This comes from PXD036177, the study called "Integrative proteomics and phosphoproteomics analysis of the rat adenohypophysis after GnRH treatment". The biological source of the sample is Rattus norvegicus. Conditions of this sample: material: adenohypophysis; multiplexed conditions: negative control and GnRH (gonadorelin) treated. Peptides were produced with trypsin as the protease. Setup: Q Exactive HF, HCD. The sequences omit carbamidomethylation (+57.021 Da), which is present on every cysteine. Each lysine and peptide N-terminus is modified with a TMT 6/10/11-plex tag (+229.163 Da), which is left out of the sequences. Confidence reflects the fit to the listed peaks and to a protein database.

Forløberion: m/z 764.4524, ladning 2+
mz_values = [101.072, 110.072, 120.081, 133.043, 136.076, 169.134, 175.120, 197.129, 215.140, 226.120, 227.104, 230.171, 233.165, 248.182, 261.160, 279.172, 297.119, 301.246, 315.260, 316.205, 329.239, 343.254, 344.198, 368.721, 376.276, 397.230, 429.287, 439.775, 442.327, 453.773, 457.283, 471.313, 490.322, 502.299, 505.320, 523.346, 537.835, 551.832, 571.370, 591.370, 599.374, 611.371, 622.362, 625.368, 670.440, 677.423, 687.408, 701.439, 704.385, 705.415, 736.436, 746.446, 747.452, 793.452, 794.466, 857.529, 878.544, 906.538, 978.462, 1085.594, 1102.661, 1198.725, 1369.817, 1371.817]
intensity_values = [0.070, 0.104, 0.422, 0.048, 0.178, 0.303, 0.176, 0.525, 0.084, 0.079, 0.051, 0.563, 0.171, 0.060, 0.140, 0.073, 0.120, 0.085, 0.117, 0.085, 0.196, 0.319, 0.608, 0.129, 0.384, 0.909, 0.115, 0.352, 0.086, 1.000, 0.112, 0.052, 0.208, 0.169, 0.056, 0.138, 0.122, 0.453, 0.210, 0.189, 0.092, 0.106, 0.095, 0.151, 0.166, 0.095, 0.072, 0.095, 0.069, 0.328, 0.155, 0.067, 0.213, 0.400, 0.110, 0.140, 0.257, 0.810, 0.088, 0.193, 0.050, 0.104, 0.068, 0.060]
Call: LQQHGIPVFIF
Confidence in the match: high, 99%
Not ruled out: none
Modifications: only the fixed ones | Theoretical neutral mass: 1526.8812 Da | Intensity explained: 62% | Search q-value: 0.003 | Protein match: 5'-nucleotidase (Nt5c3a, A6K120) | Observed mass: 1526.890 Da | Peptide ends: one end was not made by the enzyme
Fragment annotation: 453.773 b6 2+, 397.230 b5 2+, 906.538 b6, 344.198 internal PVF, 230.171 intact tag, 197.129 internal PV, 551.832 b8 2+, 120.081 imm(F), 793.452 b5, 343.254 b1, 169.134 internal PV-CO, 878.544 a6, 571.370 a3, 502.299 b7 2+, 736.436 b4, 625.368 b9 2+, 261.160 y2-H2O, 315.260 a1, 457.283 internal IPVF, 110.072 imm(H), 622.362 y5, 599.374 b3, 279.172 y2, 101.072 imm(Q), 471.313 b2, 1102.661 b8